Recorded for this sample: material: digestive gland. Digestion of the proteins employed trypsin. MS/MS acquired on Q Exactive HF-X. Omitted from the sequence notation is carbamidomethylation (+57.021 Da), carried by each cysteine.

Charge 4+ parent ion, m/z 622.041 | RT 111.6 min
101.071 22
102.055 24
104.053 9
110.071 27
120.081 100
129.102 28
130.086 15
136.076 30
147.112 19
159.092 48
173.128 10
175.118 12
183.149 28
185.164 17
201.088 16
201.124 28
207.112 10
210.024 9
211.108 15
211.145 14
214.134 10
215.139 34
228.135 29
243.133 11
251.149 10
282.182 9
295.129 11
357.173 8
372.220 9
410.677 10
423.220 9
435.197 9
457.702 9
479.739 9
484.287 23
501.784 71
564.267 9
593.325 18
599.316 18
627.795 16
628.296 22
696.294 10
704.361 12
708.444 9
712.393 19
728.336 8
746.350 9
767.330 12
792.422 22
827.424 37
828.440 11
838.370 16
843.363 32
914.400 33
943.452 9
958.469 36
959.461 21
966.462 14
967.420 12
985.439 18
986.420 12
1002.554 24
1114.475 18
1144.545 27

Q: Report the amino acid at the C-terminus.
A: It is lysine (K).

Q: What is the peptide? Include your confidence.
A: FSLHAGDDAAEVQWMDIDHSLK
Match probability: 0.99

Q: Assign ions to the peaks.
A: 147.112 -> y1, 484.287 -> y4, 599.316 -> y5, 712.393 -> y6, 827.424 -> y7, 958.469 -> y8, 479.739 -> y8 2+, 1144.545 -> y9, 243.133 -> b4 2+, 728.336 -> b7, 843.363 -> b8, 914.400 -> b9, 457.702 -> b9 2+, 985.439 -> b10, 1114.475 -> b11, 129.102 -> y1-H2O, 130.086 -> y1-NH3, 564.267 -> y9-NH3 2+, 627.795 -> y10-H2O 2+, 628.296 -> y10-NH3 2+, 967.420 -> b10-H2O, 207.112 -> a2, 173.128 -> int SL-CO, 201.088 -> int AE, 201.124 -> int SL, 228.135 -> int VQ, 251.149 -> int LH, 101.071 -> Q immonium, 102.055 -> E immonium, 104.053 -> M immonium, 110.071 -> H immonium, 120.081 -> F immonium, 159.092 -> W immonium

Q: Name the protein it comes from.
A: Nudix hydrolase domain-containing protein (DPMN_008342, A0A9D4MZ36, Dreissena polymorpha), residues 242 to 263.

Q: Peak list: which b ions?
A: b4, b7, b8, b9, b10 and b11.

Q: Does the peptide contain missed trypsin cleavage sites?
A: There are none.

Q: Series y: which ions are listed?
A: y1, y4, y5, y6, y7, y8 and y9.